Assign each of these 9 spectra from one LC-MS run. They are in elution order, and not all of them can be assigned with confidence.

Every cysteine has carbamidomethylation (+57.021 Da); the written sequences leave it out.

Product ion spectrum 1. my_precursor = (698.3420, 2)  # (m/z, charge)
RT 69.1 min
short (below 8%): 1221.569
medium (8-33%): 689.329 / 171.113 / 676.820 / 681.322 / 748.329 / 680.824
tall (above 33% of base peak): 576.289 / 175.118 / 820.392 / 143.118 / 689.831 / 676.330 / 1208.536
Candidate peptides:
1) AVGTYRGDNWTR (90%)
Elemental formula: C60H90N20O19; Precursor mass error: +0.2 ppm; From protein: Uncharacterized protein (PP_1246, Q88NG3); Position in protein: 267-278; Taxon: Pseudomonas putida; Precursor neutral mass: 1394.669 Da
Peak assignments:
mz,ion
143.12,a2+
171.11,b2+
175.12,y1+
576.29,y4+
689.33,p-H2O++
689.83,p-NH3++
748.33,y6+
820.39,b8+
1208.54,y10-NH3+
1221.57,b11+

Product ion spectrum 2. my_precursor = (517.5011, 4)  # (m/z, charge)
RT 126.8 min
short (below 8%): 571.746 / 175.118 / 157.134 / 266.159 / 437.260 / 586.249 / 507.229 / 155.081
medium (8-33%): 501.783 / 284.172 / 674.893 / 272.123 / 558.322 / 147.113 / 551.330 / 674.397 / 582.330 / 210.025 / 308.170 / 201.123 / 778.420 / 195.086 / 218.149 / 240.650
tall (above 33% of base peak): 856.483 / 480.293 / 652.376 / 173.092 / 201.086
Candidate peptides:
1) AGQGCLDGHFAGMITAPVHK (90%)
Elemental formula: C89H139N27O26S2; Precursor mass error: -3.5 ppm; From protein: 4-hydroxythreonine-4-phosphate dehydrogenase (pdxA, Q88QT5); Position in protein: 104-123; Taxon: Pseudomonas putida; Precursor neutral mass: 2065.975 Da
Peak assignments:
mz,ion
147.11,y1+
240.65,y4++
266.16,y2-H2O+
284.17,y2+
480.29,y4+
551.33,y5+
586.25,b12++
652.38,y6+

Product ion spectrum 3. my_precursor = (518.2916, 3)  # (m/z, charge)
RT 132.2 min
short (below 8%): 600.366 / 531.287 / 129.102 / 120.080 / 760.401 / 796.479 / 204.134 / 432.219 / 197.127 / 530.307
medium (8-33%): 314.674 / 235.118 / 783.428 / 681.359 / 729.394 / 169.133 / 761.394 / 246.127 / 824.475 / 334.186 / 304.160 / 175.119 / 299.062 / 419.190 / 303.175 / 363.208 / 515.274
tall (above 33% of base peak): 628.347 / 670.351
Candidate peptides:
1) MRLNLPVTPVEQR (99%)
Elemental formula: C67H117N21O19S; Precursor mass error: -1.6 ppm; From protein: Aerotaxis receptor (PP_2257, Q88KN3); Position in protein: 1-13; Taxon: Pseudomonas putida; Precursor neutral mass: 1551.853 Da
Peak assignments:
mz,ion
169.13,internal PV-CO
175.12,y1+
197.13,internal PV
303.18,y2+
314.67,y5++
363.21,b6++
432.22,y3+
515.27,b4+
531.29,y4+
628.35,y5+
681.36,b12-NH3++
729.39,y6+
796.48,a7+
824.48,b7+

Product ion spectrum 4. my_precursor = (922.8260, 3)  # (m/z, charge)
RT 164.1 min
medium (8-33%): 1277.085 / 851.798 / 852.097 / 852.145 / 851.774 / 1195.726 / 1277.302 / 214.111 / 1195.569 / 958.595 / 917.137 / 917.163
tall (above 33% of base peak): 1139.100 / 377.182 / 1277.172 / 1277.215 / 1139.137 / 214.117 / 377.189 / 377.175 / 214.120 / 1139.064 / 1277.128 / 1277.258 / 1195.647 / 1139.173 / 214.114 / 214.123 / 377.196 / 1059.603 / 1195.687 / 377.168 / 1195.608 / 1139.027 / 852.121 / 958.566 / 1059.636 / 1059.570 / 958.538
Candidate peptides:
1) NVYLGEYTRPDGTKLTGPSLSSLVAK (60%)
Precursor neutral mass: 2765.456 Da
Peak assignments:
mz,ion
214.12,b2+
377.18,b3+
917.16,p-NH3+++
958.57,y10+
1059.60,y11+
1139.10,y22++
1195.65,y23++
1277.17,y24++

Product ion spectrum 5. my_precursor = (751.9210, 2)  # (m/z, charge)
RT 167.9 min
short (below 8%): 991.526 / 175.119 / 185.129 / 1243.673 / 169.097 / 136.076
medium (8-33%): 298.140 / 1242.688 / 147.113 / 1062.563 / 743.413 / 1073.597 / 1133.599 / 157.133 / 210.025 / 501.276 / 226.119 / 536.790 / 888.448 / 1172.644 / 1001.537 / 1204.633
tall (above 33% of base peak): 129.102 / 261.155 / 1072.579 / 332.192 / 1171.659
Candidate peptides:
1) SLSRLEAMLAVANK (90%)
Elemental formula: C64H115N19O20S; Precursor mass error: -0.8 ppm; From protein: ATP-dependent protease subunit HslV (hslV, Q88D28); Position in protein: 88-101; Taxon: Pseudomonas putida; Precursor neutral mass: 1501.827 Da
Peak assignments:
mz,ion
129.10,y1-H2O+
147.11,y1+
157.13,internal LA-CO
185.13,internal LA
261.16,y2+
332.19,y3+
501.28,b9++
536.79,b10++
743.41,p-NH3++
888.45,b8+
1001.54,b9+
1072.58,b10+
1171.66,b11+
1242.69,b12+

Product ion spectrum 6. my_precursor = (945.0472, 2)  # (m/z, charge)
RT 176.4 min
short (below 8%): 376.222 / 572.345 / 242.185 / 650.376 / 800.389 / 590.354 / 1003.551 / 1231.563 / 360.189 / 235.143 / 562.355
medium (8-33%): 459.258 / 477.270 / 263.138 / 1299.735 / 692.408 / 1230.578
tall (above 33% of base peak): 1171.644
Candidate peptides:
1) VYLTLKPAPVDTGIVFR (90%)
Elemental formula: C90H145N21O23; Precursor mass error: -1.3 ppm; From protein: UDP-3-O-acyl-N-acetylglucosamine deacetylase (lpxC, Q88N71); Position in protein: 24-40; Taxon: Pseudomonas putida; Precursor neutral mass: 1888.080 Da
Peak assignments:
mz,ion
235.14,a2+
242.19,internal LK
263.14,b2+
376.22,b3+
459.26,b4-H2O+
477.27,b4+
562.36,a5+
572.35,b5-H2O+
590.35,b5+
650.38,y12++
692.41,y6+
1003.55,y9+
1171.64,y11+
1299.74,y12+

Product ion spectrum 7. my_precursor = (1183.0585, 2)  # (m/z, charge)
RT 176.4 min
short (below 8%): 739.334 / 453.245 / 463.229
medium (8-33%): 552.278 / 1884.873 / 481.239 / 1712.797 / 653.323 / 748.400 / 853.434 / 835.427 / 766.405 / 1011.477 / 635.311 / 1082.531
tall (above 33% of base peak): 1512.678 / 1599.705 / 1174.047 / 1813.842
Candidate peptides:
1) ETLHATLSPSMDIMVSSNFER (90%)
Elemental formula: C100H161N27O35S2; Precursor mass error: -2.8 ppm; From protein: Threonine synthase (thrC, Q88MU7); Position in protein: 298-318; Taxon: Pseudomonas putida; Precursor neutral mass: 2364.102 Da
Peak assignments:
mz,ion
453.25,a4+
463.23,b4-H2O+
481.24,b4+
552.28,b5+
635.31,b6-H2O+
653.32,b6+
739.33,y6+
748.40,b7-H2O+
766.41,b7+
835.43,b8-H2O+
853.43,b8+
1011.48,y18++
1082.53,y9+
1174.05,p-H2O++
1512.68,y13+
1599.71,y14+
1712.80,y15+
1813.84,y16+
1884.87,y17+

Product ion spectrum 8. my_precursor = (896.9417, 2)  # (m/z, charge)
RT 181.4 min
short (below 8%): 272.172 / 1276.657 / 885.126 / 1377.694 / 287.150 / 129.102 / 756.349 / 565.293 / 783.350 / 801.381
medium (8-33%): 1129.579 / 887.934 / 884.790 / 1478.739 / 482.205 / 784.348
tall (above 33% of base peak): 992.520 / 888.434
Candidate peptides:
1) QWTTFHPEFAYLPR (90%)
Elemental formula: C87H117N21O21; Precursor mass error: -2.5 ppm; From protein: Sulphite reductase hemoprotein, beta subunit (cysI, Q88KB9); Position in protein: 151-164; Taxon: Pseudomonas putida; Precursor neutral mass: 1791.869 Da
Peak assignments:
mz,ion
272.17,y2+
287.15,a2+
565.29,y9++
783.35,b6-H2O+
784.35,b6-NH3+
887.93,p-H2O++
888.43,p-NH3++
992.52,y8+
1129.58,y9+
1276.66,y10+
1377.69,y11+
1478.74,y12+

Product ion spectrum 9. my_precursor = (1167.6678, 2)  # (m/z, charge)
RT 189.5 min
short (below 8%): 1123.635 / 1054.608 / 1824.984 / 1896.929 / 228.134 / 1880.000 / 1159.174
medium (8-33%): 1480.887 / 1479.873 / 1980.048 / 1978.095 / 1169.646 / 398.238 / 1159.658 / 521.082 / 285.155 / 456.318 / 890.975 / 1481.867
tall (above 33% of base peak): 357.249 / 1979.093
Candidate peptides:
1) NLGLLSEQPVKTAEGLEVVPLK (90%)
Elemental formula: C105H180N26O33; Precursor mass error: +0.2 ppm; From protein: Saccharopine dehydrogenase (PP_2928, Q88IS1); Position in protein: 274-295; Taxon: Pseudomonas putida; Precursor neutral mass: 2333.321 Da
Peak assignments:
mz,ion
228.13,b2+
285.16,b3+
357.25,y3+
398.24,b4+
456.32,y4+
1054.61,y10+
1479.87,y14+
1480.89,y14+ M+1
1978.10,b19+

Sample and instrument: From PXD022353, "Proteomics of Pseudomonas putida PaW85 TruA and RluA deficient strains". Origin (species): Pseudomonas putida KT2440. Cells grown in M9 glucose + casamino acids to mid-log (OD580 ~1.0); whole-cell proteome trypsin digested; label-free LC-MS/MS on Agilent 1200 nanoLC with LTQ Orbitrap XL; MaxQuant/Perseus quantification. Experimental condition: strain: PaW85 (KT2440 isogenic); material: whole cells; genotype: wild type; medium: M9 glucose + casamino acids; time: mid-log phase. Cleaved with trypsin. MS instrument: LTQ Orbitrap XL.